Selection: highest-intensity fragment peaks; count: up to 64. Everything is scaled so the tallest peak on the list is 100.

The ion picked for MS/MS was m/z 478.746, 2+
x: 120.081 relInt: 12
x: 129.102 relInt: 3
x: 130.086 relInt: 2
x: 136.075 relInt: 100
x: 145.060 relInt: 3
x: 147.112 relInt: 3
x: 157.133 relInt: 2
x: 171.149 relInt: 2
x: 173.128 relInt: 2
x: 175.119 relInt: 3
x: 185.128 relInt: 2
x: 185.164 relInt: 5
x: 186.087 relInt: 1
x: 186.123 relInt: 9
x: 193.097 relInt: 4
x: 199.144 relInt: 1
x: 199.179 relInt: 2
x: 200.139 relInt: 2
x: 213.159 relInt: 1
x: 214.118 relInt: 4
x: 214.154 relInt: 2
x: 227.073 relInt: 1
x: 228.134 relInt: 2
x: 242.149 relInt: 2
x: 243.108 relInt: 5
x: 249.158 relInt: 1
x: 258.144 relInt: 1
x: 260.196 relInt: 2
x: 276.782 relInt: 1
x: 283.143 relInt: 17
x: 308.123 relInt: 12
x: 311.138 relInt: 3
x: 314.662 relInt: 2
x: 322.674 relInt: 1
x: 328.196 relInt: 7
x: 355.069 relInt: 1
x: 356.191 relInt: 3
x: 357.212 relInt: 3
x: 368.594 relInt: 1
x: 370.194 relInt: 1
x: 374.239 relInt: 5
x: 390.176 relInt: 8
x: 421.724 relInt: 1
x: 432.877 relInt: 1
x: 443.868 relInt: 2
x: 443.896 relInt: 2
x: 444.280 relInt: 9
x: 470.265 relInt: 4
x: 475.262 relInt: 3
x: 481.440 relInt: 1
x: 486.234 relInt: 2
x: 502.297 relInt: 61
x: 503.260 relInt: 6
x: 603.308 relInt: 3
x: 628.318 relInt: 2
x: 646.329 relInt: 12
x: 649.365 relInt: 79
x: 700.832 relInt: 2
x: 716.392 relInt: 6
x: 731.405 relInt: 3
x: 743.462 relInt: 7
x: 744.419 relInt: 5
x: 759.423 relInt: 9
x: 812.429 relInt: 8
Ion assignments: 147.112 y1, 260.196 y2, 374.239 y3, 502.297 y5, 649.365 y6, 812.429 y7, 145.060 b2, 308.123 b3, 129.102 y1-H2O, 130.086 y1-NH3, 357.212 y3-NH3, 186.087 int AN, 200.139 int NI-CO, 228.134 int NI, 243.108 int GAN, 283.143 int YF-CO, 311.138 int YF, 356.191 int GANI, 390.176 int FGAN, 120.081 immonium F, 136.075 immonium Y
Call: SGYFGANIK
Assignment confidence: secure
PTMs: none
Molecular formula: C44H65N11O13
Monoisotopic mass: 955.4763 Da
Backbone bonds with an ion: 6 of 8
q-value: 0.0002
Protein: Probable xyloglucan endotransglucosylase/hydrolase protein 32 (XTH32, Q9SJL9)
Measured neutral mass: 955.477 Da

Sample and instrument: The biological material was derived from Arabidopsis thaliana. Proteolytic enzyme: trypsin. Instrument used: Q Exactive. The peak lists were processed by MaxQuant, which moves fragments of known charge to their 1+ m/z.